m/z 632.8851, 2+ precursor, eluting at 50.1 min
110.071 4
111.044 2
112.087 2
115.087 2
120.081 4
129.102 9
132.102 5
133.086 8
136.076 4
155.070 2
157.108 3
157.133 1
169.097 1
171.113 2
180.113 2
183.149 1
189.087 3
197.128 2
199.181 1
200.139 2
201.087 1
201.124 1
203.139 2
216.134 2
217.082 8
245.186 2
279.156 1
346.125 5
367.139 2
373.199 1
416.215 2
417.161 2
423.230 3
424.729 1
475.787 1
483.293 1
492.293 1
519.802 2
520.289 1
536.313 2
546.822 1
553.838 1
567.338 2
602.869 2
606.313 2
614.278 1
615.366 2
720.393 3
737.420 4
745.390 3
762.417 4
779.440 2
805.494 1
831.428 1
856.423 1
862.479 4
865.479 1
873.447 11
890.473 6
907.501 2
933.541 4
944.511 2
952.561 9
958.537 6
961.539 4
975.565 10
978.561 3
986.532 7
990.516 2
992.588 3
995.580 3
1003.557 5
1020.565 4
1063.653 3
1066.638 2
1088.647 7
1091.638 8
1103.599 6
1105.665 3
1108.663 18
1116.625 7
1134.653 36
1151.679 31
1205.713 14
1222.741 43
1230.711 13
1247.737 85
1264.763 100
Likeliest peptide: RRFYRQLLL (90%)
Chemical formula: C59H97N19O12
Precursor mass error: -0.6 ppm
Intensity explained: 30%
Cleavages seen: 7 of 8
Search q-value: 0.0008
From protein: Fructose-bisphosphate aldolase A (ALDOA, P04075)
Location: 56-64
Species: Homo sapiens
Observed mass: 1263.756 Da
Fragment ions:
  1264.763 parent
  1108.663 y8
  952.561 y7
  1091.638 y8-NH3
  890.473 b6-NH3
  132.102 y1
  1003.557 b7-NH3
  762.417 b5-NH3
  120.081 imm. F
  136.076 imm. Y
  907.501 b6
  779.440 b5
  567.338 b8++
  245.186 y2
  112.087 imm. R-NH3
  606.313 b4-NH3
  805.494 y6

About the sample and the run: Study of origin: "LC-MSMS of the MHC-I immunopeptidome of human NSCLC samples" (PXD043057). Source species: Homo sapiens. Recorded for this sample: material: lung tumor tissue; clinical group: non-small cell lung carcinoma; extract: MHC class I immunoprecipitation (W6/32), eluted peptides. The peptides were not produced by a protease digestion step. MS used: orbitrap.